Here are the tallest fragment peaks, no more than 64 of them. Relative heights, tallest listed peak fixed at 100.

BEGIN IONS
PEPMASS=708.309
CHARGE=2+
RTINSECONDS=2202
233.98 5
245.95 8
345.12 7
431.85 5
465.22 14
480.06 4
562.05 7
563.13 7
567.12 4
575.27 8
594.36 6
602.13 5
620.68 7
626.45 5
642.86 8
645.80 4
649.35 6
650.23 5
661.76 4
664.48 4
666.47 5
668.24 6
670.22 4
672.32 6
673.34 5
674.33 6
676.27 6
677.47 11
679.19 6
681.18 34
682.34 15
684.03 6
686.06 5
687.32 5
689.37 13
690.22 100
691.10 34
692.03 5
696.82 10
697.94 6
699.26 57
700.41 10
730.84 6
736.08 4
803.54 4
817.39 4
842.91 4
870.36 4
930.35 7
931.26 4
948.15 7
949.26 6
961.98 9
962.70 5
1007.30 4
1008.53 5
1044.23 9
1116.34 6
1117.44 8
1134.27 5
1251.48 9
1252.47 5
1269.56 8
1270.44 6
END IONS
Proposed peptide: TGNVNSEFSMN[+0.9840]SK
Posterior probability: 0.90
Mods: deamidation on N11; Chemical formula: C57H90N16O24S; Bonds covered: 6 of 12; Measured neutral mass: 1414.603 Da; Stretches of unproven order: T1-V4, S6-F8, M10-N11
Fragment ions:
mz,ion
233.98,y(2)+
480.06,y(4)+
567.12,y(5)+
699.26,p-H2O++
930.35,y(8)+
931.26,y(8)+ isotope
1044.23,y(9)+
1251.48,b(12)-H2O+
1269.56,b(12)+
1270.44,b(12)+ isotope

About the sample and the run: Proteolysis was carried out with trypsin. The technique used to fragment the peptides was CID. The fragment scans are low resolution (about ±0.5 m/z).